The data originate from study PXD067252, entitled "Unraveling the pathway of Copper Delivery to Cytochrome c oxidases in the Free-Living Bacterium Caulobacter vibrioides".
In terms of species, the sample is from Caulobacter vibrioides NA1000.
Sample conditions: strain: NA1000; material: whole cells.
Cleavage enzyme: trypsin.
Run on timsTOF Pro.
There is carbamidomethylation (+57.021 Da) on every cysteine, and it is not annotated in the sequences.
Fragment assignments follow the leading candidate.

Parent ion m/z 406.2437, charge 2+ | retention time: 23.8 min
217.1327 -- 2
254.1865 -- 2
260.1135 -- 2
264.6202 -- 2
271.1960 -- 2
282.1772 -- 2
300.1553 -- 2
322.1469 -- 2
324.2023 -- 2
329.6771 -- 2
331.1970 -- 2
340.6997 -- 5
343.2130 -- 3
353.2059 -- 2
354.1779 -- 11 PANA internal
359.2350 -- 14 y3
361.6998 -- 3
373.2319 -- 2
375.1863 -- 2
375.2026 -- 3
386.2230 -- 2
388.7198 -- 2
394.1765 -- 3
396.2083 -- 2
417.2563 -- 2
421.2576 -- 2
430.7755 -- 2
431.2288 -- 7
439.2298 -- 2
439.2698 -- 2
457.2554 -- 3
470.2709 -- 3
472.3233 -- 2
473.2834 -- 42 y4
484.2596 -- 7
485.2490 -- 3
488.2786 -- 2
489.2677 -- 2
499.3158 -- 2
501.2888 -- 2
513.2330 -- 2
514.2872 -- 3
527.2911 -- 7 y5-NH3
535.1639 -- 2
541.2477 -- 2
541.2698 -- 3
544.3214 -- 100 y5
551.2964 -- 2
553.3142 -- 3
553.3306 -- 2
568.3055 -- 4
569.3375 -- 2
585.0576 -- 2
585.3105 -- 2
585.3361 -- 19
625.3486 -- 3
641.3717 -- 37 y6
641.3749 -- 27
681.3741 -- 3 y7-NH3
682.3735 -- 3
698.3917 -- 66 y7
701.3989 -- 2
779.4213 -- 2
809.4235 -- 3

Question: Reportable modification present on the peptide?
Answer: No, none.

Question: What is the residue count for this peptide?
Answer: 8 residues.

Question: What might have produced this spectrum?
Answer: LGPANALR
Estimated confidence: confident, 99%

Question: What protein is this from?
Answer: 3-methylmercaptopropionyl-CoA dehydrogenase (CCNA_03504, A0A0H3CCF5), residues 257 to 264.